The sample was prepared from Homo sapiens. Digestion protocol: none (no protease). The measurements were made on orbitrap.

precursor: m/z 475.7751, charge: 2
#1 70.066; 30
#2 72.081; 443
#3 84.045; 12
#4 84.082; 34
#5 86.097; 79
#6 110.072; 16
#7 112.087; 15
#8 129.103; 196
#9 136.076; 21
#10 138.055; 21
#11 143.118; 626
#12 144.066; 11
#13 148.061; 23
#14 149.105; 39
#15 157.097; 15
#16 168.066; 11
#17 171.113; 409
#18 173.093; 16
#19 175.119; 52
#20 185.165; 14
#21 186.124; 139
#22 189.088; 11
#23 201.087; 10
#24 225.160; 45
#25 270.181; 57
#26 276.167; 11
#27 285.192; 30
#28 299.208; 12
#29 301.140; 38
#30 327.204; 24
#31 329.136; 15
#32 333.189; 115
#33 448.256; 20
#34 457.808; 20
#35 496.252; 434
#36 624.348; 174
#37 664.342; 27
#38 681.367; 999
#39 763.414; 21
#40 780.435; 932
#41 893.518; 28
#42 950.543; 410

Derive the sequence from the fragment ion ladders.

Taking the precursor at m/z 475.7751 with its charge of 2+, we get a neutral mass of 949.536 Da.

The y-ion series, read from the C-terminus, with a start of 19.018 (water plus a proton):
y1 175.119: +156.101 = R
y2 276.167: +101.048 = T
y3 333.189: +57.022 = G
y4 496.252: +163.063 = Y
y5 624.348: +128.096 = K
y6 681.367: +57.019 = G
y7 780.435: +99.068 = V
y8 893.518: +113.083 = L/I
From the end of the y ladder to the whole peptide (MH+): 57.02 = G

From a start of one proton (1.007), the b ions read from the N-terminal end:
b2 171.113: +170.106 = a gap that fits A + V, or G + L/I (order open)
b3 270.181: +99.068 = V
b4 327.204: +57.023 = G

The peptide comes out as GIVGKYGTR, calculated mass 949.535 Da. Telling L from I takes more than these masses.

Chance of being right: 0.99
Marked peaks:
72.081: imm(V)
84.082: imm(K-NH3)
86.097: imm(L/I)
112.087: imm(R-NH3)
129.103: internal-VG-CO
136.076: imm(Y)
143.118: a(2)+
157.097: internal-VG
171.113: b(2)+
175.119: y(1)+
186.124: internal-GK
270.181: b(3)+
276.167: y(2)+
285.192: internal-VGK
299.208: a(4)+
327.204: b(4)+
333.189: y(3)+
448.256: internal-VGKY
496.252: y(4)+
624.348: y(5)+
664.342: y(6)-NH3+
681.367: y(6)+
763.414: y(7)-NH3+
780.435: y(7)+
893.518: y(8)+
950.543: prec+